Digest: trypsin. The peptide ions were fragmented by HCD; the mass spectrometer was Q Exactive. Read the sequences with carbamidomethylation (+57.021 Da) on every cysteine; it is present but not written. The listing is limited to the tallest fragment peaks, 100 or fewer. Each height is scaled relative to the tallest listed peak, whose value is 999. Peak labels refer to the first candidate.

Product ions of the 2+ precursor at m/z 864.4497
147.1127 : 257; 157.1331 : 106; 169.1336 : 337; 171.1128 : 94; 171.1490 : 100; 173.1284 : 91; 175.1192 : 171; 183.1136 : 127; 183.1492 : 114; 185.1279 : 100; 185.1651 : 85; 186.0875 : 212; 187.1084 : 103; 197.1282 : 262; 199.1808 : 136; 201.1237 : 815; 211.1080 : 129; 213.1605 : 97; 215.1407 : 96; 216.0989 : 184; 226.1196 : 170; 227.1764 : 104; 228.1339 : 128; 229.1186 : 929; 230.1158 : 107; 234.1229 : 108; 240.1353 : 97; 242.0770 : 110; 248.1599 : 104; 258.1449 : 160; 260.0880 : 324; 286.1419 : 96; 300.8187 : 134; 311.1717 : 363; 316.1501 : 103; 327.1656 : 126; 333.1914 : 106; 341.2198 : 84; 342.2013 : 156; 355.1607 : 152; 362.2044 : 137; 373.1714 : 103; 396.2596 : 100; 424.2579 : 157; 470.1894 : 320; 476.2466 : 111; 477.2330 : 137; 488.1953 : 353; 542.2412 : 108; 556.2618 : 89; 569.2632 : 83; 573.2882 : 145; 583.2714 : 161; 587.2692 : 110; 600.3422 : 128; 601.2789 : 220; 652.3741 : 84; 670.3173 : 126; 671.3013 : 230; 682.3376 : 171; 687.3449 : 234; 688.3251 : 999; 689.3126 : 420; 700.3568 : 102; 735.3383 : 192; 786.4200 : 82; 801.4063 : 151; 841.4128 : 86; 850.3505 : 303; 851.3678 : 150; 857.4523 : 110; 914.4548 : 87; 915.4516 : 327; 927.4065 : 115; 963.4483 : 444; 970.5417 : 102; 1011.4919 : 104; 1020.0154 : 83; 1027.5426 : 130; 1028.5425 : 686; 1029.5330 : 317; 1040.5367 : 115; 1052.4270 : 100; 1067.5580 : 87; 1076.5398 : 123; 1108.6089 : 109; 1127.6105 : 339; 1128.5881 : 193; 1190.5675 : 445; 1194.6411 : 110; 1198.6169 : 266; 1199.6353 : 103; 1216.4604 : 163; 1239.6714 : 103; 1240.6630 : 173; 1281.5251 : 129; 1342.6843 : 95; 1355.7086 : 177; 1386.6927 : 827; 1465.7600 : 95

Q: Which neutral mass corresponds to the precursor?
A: Subtract 1.00728 from the m/z and multiply the result by 2: 1726.885 Da.

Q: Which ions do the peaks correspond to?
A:
  147.1127 y1 +K
  735.3383 y6
  850.3505 y7 +D
  963.4483 y8 +L
  1076.5398 y9 +I
  1190.5675 y10 +N
  1386.6927 y12 +PV
  229.1186 b2 +EV
  342.2013 b3 +I
  652.3741 b6 +PVN
  587.2692 y10-NH3++
  211.1080 b2-H2O
  201.1237 a2
  311.1717 int(PVN)
  341.2198 int(NIL)
  424.2579 int(IPVN)

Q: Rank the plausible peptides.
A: EVIPVNILDAQEEMK - 0.95
Looks chimeric with: DGSIDLVINLPNNNTK (2+), giving y2 248.1599, b3 260.0880, y3 362.2044, b4 373.1714, y4 476.2466, b5 488.1953, b6 601.2789, y6 687.3449